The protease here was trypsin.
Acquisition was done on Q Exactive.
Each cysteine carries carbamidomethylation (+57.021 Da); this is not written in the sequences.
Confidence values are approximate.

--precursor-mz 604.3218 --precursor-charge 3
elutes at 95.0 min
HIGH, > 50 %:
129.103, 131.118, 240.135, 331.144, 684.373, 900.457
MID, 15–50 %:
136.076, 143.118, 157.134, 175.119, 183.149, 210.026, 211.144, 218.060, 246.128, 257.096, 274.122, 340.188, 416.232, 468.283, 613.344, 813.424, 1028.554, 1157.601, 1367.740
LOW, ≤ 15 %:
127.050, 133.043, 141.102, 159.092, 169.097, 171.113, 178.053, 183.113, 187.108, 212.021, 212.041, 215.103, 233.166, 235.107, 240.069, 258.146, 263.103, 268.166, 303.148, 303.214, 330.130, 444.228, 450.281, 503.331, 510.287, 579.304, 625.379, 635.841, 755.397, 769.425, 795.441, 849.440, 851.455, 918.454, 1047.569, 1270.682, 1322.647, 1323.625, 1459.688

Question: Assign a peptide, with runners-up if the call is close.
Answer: LCGLPLEKSEAYFKR (99%)

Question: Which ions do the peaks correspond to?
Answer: 133.043 imm. C(cam); 136.076 imm. Y; 143.118 internal GL-CO; 171.113 internal GL; 175.119 y1; 183.149 internal LP-CO; 211.144 internal LP; 218.060 internal CG; 235.107 internal AY; 240.135 internal EK-H2O; 246.128 a2; 258.146 internal EK; 268.166 internal GLP; 274.122 b2; 303.148 a3; 303.214 y2; 331.144 b3; 340.188 internal PLE; 416.232 a4; 444.228 b4; 450.281 y3; 468.283 internal PLEK; 579.304 y9++; 613.344 y4; 635.841 y10++; 684.373 y5; 769.425 y13++; 813.424 y6; 849.440 y14++; 900.457 y7; 1028.554 y8; 1157.601 y9; 1270.682 y10; 1367.740 y11